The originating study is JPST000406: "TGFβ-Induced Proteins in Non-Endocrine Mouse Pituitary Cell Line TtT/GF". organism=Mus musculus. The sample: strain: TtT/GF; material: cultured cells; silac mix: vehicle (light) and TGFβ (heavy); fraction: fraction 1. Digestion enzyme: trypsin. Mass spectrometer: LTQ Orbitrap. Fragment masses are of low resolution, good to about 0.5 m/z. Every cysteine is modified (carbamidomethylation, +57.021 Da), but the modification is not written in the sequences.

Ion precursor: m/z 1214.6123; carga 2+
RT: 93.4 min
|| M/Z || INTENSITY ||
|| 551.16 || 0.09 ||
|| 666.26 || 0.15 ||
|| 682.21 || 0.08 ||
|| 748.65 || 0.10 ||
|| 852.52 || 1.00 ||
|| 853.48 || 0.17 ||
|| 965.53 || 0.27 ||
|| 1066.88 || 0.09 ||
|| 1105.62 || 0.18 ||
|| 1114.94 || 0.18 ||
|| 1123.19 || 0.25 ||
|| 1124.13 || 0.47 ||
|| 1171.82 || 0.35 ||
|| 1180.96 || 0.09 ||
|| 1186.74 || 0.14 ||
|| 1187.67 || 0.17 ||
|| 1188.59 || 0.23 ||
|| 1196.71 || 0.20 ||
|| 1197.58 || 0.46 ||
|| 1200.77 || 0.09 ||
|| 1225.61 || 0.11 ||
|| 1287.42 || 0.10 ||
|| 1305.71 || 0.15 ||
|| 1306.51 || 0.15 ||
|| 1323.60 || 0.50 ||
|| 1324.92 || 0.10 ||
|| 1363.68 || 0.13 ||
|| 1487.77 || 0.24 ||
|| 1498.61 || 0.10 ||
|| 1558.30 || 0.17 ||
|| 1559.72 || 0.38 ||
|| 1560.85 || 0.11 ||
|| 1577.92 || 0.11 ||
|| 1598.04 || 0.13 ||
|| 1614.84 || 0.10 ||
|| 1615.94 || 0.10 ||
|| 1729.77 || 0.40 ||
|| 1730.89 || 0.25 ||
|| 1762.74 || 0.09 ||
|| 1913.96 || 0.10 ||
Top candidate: AEISNAIDQYVTGTIGEGEDLVK(+6) (confidence 90%)
Chemical formula: C98[13C]6H168N26O40; Explained intensity: 49%; Organism: Mus musculus; Neutral mass: 2427.210 Da; Order not shown by the fragments: A1-E2, I3-N5, A6-I7, Q9-Y10, V11-T14, G16-E17, G18-K23
Peak assignments:
- y6, 666.26
- b7-NH3, 682.21
- y8, 852.52
- y8 13C, 853.48
- y9, 965.53
- y21(2+), 1114.94
- b12 or y13-H2O, 1305.71
- y13, 1323.60
- b15-NH3, 1559.72
- b15-NH3 13C, 1560.85
- y15, 1614.84
- y15 13C, 1615.94
- y16, 1729.77
- y16 13C, 1730.89
- b17, 1762.74
- y18, 1913.96